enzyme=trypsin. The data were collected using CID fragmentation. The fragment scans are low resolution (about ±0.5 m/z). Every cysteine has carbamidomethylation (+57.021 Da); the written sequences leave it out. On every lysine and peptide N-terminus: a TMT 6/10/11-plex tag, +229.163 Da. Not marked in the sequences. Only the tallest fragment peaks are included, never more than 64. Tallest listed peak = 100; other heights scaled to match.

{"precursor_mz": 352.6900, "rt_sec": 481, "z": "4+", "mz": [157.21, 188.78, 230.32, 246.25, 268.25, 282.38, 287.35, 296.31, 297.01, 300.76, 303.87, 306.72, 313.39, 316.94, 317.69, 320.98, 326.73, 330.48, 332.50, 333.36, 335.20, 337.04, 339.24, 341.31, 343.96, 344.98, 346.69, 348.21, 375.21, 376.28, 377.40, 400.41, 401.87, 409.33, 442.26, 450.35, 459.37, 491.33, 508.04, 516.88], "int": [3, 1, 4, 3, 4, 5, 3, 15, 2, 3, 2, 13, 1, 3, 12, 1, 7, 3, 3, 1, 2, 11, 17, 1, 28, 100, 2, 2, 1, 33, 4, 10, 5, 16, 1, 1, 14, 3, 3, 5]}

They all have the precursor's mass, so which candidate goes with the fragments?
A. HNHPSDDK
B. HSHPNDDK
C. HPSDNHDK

Choice B, HSHPNDDK.

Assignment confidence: confident
Peak identities:
  376.28 y1 +K
  491.33 y2 +D
  409.33 y5²⁺ +PND
  296.31 b3²⁺ +HSH
  401.87 b5²⁺ +PN
  459.37 b6²⁺ +D
  306.72 b6³⁺
  516.88 b7²⁺ +D
  400.41 y5-H2O²⁺
  339.24 a1
  344.98 b4²⁺ or b7³⁺
  377.40 y1 iso1